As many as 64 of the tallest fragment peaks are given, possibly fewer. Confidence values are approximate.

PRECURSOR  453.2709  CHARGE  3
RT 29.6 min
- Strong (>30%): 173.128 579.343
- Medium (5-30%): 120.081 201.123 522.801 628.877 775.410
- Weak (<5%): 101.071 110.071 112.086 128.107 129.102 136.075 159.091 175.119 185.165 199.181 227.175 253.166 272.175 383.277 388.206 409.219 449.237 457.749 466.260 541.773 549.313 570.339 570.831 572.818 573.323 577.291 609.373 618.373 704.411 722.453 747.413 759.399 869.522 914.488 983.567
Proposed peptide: TVLLRPELFNR, probability 99%
Explained intensity: 82% | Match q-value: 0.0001 | Protein match: Phosphoglucomutase/phosphomannomutase alpha/beta/alpha domain I (Amuc_0155, B2ULV5) | Observed mass: 1356.791 Da | Residues the ladder does not order: P6-E7, L8-N10
Peak labels:
112.086 → imm(R-NH3)
120.081 → imm(F)
173.128 → a2
175.119 → y1
199.181 → int. LL-CO
201.123 → b2
227.175 → int. LL
383.277 → int. LLR
388.206 → y6++
457.749 → y7-NH3++
466.260 → y7++
522.801 → y8++
549.313 → y4
570.339 → y9-H2O++
570.831 → y9-NH3++
579.343 → y9++
628.877 → y10++
775.410 → y6
914.488 → y7-NH3

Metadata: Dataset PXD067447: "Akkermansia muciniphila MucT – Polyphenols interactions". Species sampled: Akkermansia muciniphila ATCC BAA-835. Recorded for this sample: strain: MucT (ATCC BAA-835); material: cells; medium: basal medium; treatment: vehicle control; time: 12 h. Protease for the digest: trypsin. Acquisition: HCD on Orbitrap Exploris 480.